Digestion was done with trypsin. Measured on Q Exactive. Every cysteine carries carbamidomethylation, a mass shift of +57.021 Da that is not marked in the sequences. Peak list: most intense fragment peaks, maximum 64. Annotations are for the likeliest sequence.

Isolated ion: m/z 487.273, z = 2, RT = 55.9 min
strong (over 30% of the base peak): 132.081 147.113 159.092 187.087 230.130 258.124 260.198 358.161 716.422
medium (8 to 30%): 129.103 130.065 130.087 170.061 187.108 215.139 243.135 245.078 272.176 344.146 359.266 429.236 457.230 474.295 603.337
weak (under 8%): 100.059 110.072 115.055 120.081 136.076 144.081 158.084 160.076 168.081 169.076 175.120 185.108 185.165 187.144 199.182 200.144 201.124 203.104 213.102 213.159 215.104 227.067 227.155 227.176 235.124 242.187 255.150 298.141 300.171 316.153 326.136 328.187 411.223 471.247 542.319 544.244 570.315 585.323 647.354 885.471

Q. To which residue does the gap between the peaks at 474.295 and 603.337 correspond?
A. A residue mass of 129.043, that of glutamate (E), matches the observed gap of 129.042.

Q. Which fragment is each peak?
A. y1 +K at 147.113 | y2 +I at 260.198 | y3 +V at 359.266 | y4 +D at 474.295 | y5 +E at 603.337 | y6 +I at 716.422 | b2 +AW at 258.124 | y1-H2O at 129.103 | y1-NH3 at 130.087 | y2-H2O at 242.187 | y5-H2O at 585.323 | y7-NH3 at 885.471 | a2 at 230.130 | int EDV-H2O at 326.136 | int DVI at 328.187 | int EDV at 344.146 | int IED at 358.161 | int IEDV at 457.230 | int WIED at 544.244 | imm. W at 159.092

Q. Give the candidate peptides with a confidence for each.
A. AWIEDVIK [firm, 99%]